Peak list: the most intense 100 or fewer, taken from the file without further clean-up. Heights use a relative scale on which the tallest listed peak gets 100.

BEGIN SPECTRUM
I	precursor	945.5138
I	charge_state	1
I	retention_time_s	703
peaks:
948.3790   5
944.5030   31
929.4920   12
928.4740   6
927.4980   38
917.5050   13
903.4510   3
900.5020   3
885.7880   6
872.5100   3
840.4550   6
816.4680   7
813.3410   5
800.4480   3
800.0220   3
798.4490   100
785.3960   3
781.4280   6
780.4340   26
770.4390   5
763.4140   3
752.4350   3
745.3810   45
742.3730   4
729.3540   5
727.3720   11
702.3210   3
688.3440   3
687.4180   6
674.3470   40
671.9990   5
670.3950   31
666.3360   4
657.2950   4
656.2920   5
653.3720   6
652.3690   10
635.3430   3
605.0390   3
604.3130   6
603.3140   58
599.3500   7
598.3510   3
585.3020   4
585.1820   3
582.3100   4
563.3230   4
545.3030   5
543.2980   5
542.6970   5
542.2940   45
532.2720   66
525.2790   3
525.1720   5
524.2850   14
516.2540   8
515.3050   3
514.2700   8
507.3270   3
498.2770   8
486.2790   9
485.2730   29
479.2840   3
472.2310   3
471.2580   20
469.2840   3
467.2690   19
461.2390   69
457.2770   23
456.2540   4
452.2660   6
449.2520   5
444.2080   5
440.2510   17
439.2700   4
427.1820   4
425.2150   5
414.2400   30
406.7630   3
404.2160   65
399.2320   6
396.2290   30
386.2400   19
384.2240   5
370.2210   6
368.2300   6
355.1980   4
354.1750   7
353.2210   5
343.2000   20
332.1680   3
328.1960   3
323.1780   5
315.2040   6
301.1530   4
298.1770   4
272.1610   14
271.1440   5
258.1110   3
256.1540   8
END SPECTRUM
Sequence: SLAAAAGKQE (confidence 0.99)
Modifications: none | Theoretical neutral mass: 944.4927 Da | Precursor error: +14.6 ppm | Source protein: Somatostatin (SST, P61278) | Location: 38-47 | Protein's organism: Homo sapiens | Measured neutral mass: 944.507 Da | Order not shown by the fragments: S1-L2
Fragment matches: y3 (404.2160), y4 (461.2390), y5 (532.2720), y6 (603.3140), y7 (674.3470), y8 (745.3810), b3 (272.1610), b4 (343.2000), b5 (414.2400), b6 (485.2730), b7 (542.2940), b8 (670.3950), b9 (798.4490), y2-H2O (258.1110), y5-H2O (514.2700), y6-H2O (585.3020), y8-H2O (727.3720), y9-H2O (840.4550), b5-H2O (396.2290), b6-H2O (467.2690), b7-H2O (524.2850), b8-H2O (652.3690), b9-H2O (780.4340), b9-NH3 (781.4280), a4 (315.2040), a5 (386.2400), a6 (457.2770), precursor-H2O (927.4980), precursor-NH3 (928.4740), int(AAAG) (271.1440), int(AAGK) (328.1960), b6 isotope (486.2790), b7-H2O isotope (525.2790), b7 isotope (543.2980), y6 isotope (604.3130), b8-H2O isotope (653.3720)

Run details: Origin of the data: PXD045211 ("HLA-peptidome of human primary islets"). The sample was obtained from Homo sapiens. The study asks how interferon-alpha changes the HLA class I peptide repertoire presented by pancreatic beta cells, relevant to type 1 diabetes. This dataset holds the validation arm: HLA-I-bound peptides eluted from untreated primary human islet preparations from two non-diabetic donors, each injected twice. Experimental condition: material: pancreatic islets; clinical group: non-diabetic donor; treatment: none (untreated); extract: HLA class I-bound peptides (W6/32 immunoprecipitation). A protease was not used on the sample before the peptides were measured. Instrument = timsTOF SCP.